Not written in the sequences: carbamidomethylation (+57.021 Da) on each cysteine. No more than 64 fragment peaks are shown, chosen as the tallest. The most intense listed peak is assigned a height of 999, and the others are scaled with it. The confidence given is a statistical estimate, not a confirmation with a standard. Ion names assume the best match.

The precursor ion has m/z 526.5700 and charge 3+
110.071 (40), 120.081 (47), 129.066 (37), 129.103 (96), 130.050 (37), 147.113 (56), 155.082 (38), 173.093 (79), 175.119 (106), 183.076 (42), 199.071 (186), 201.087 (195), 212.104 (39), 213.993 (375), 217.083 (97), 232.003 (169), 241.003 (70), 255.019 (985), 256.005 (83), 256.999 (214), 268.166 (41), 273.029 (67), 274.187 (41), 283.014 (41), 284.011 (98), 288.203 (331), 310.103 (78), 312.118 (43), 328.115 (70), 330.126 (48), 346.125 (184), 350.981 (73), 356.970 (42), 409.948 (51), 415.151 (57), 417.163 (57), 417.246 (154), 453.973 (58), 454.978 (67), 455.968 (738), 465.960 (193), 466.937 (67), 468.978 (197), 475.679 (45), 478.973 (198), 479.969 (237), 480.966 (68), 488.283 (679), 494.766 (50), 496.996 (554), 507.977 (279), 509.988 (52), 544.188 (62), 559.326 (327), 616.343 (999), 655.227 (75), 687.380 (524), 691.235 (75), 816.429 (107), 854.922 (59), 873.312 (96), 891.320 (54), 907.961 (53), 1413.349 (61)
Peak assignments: 175.119 y1; 199.071 b2-H2O; 217.083 b2; 288.203 y2; 328.115 b3-H2O; 346.125 b3; 415.151 b4-H2O; 417.163 SEEA internal; 417.246 y3; 488.283 y4; 544.188 b5-H2O; 559.326 y5; 616.343 y6; 687.380 y7; 816.429 y8; 873.312 b8-H2O; 891.320 b8
What it could be:
* ESESEEAEAGAAELR | near certain, 99%
Chemical formula: C62H100N18O30; Mass error: +1.8 ppm; Share of listed intensity explained: 39%; Residues the ladder does not order: E1-S2, S4-A7

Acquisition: The origin of the sample is Homo sapiens. Cleaved with trypsin. Fragmentation by HCD.